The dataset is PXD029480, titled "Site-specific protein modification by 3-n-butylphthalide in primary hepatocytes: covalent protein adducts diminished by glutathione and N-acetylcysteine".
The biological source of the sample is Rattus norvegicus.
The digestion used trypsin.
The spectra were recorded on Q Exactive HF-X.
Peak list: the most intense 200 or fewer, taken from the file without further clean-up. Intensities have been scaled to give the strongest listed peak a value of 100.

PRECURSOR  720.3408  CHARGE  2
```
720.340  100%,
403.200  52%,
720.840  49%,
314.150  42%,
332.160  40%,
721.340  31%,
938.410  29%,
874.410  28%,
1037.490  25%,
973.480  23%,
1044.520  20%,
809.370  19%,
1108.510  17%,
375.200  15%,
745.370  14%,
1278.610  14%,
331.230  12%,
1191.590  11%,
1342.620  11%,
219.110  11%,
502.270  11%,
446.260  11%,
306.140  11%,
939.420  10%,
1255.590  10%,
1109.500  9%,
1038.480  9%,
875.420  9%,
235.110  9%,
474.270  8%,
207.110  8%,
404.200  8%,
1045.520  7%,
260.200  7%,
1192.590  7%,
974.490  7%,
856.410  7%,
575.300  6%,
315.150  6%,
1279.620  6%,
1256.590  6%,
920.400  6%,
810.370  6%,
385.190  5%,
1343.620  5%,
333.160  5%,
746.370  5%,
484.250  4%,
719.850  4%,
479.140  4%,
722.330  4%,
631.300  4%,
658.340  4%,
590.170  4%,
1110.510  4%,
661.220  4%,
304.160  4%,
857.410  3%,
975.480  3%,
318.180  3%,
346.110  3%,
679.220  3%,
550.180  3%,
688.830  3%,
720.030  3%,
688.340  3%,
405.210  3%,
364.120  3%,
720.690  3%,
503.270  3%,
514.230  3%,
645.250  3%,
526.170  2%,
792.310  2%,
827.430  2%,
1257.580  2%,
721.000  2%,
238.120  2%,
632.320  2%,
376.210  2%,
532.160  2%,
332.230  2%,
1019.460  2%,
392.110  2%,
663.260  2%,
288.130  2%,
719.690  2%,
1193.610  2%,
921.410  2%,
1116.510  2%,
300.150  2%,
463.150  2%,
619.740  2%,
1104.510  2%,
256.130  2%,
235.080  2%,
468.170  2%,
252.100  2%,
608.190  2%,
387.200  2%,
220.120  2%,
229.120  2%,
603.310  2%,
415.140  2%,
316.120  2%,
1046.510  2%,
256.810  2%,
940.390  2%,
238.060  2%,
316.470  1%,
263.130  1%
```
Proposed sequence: PSFAVESM[+15.9949]EDALK - very high, 99%
Modified residues: oxidation on M8
Calculated monoisotopic mass: 1438.6650 Da
Precursor error: +1.4 ppm
Backbone bonds with an ion: 11 of 12
Organism: Rattus norvegicus
Order not shown by the fragments: L12-K13
Ion assignments: 260.200 y2+; 331.230 y3+; 446.260 y4+; 575.300 y5+; 722.330 y6+; 809.370 y7+; 938.410 y8+; 1037.490 y9+; 1108.510 y10+; 1255.590 y11+; 1342.620 y12+; 332.160 b3+; 403.200 b4+; 502.270 b5+; 631.300 b6+; 658.340 y6-CH4SO+; 745.370 y7-CH4SO+; 874.410 y8-CH4SO+; 920.400 y8-H2O+; 973.480 y9-CH4SO+; 1019.460 y9-H2O+; 1044.520 y10-CH4SO+; 1191.590 y11-CH4SO+; 314.150 b3-H2O+; 385.190 b4-H2O+; 484.250 b5-H2O+; 304.160 a3+; 375.200 a4+; 474.270 a5+; 603.310 a6+; 688.340 precursor-CH4SO++; 720.340 precursor++; 229.120 int VE; 318.180 int FAV; 392.110 int M[+15.9949]ED; 405.210 int SFAV; 463.150 int M[+15.9949]EDA; 479.140 int SM[+15.9949]ED; 315.150 b3-H2O+ 13C; 332.230 y3+ 13C; 333.160 b3+ 13C; 404.200 b4+ 13C; 503.270 b5+ 13C; 720.840 precursor++ 13C; 721.340 precursor++ 13C2; 746.370 y7-CH4SO+ 13C; 810.370 y7+ 13C; 875.420 y8-CH4SO+ 13C; 921.410 y8-H2O+ 13C; 939.420 y8+ 13C; 974.490 y9-CH4SO+ 13C; 1045.520 y10-CH4SO+ 13C; 1192.590 y11-CH4SO+ 13C; 1256.590 y11+ 13C; 1343.620 y12+ 13C